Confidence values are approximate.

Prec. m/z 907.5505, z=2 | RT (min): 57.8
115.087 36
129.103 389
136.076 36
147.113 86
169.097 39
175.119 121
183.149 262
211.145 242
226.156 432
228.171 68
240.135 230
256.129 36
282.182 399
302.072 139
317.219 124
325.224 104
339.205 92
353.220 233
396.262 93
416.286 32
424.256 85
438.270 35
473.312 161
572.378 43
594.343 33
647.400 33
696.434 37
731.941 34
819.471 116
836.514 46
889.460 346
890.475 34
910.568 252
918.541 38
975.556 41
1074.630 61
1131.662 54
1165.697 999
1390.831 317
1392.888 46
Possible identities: {"AAPLAPKPGTPLQVGVGLK": "very strong, 99%"}
Chemical formula: C84H144N22O22; Precursor error: +2.1 ppm; Intensity explained: 75%; Bonds covered: 12 of 18; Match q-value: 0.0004; Observed mass: 1813.086 Da; Order not shown by the fragments: P8-T10, P11-Q13, G17-L18
Marked peaks:
m/z 147.113: y1
m/z 317.219: y3
m/z 416.286: y4
m/z 473.312: y5
m/z 572.378: y6
m/z 910.568: y9
m/z 1165.697: y12
m/z 647.400: y13++
m/z 836.514: y17++
m/z 240.135: b3
m/z 353.220: b4
m/z 424.256: b5
m/z 129.103: y1-H2O
m/z 115.087: a2
m/z 325.224: a4
m/z 396.262: a5
m/z 169.097: AP internal
m/z 183.149: PL-CO internal
m/z 211.145: PL internal
m/z 226.156: PK internal
m/z 256.129: PGT internal
m/z 282.182: APL internal
m/z 339.205: PLQ internal
m/z 438.270: PLQV internal

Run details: The protease used was trypsin. Data were collected on Q Exactive.